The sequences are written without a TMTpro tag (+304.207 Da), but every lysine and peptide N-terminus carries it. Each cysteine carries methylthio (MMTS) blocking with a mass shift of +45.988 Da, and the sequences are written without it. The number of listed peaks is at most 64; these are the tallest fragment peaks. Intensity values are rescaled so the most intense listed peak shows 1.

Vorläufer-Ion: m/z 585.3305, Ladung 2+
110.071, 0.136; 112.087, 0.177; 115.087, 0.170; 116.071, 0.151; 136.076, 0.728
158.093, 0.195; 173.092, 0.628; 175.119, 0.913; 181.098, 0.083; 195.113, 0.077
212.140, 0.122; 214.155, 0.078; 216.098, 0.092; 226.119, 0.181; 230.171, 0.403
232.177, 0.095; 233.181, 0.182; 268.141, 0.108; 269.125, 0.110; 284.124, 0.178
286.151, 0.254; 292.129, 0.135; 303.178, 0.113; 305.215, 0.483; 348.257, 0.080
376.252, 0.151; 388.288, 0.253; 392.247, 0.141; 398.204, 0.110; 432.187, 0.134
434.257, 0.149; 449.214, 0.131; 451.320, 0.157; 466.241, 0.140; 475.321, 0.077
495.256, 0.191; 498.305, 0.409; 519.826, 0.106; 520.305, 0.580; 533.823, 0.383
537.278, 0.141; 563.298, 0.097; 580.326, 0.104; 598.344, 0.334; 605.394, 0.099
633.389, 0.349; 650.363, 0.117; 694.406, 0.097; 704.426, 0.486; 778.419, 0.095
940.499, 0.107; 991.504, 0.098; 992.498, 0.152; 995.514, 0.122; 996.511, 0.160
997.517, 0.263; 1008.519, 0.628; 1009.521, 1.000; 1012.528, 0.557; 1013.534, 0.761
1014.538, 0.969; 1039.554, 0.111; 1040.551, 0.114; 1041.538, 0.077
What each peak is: y(1) +R 175.12 | y(2) +Q 303.18 | y(3) +Y 466.24 | y(4) +A 537.28 | y(5) +I 650.36 | y(6) +Q 778.42 | b(1) +S 392.25 | b(2) +Q 520.31 | b(3) +I 633.39 | b(4) +A 704.43 | y(1)-NH3 158.09 | y(2)-NH3 286.15 | y(3)-NH3 449.21 | a(3) 605.39 | imm R-NH3 112.09 | imm Y 136.08 | intact tag 305.22
Peptide matches: {"SQIAYQR": "high"}
PTMs: only the fixed ones | Chemical formula: C45[13C]7H85N13[15N]2O15 | Monoisotopic mass: 1168.6525 Da | Error: -5.2 ppm | Protein: Isoform 3 of Caldesmon (CALD1, Q05682-3) | Protein positions: 17-23 | Neutral mass: 1168.646 Da

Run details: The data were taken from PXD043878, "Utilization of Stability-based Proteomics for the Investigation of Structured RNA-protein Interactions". The sample was prepared from Homo sapiens. Sample conditions: strain: LNCaP; material: nuclear lysate. Proteins were digested with trypsin. The peptide ions were fragmented by HCD; the mass spectrometer was Orbitrap Exploris 480.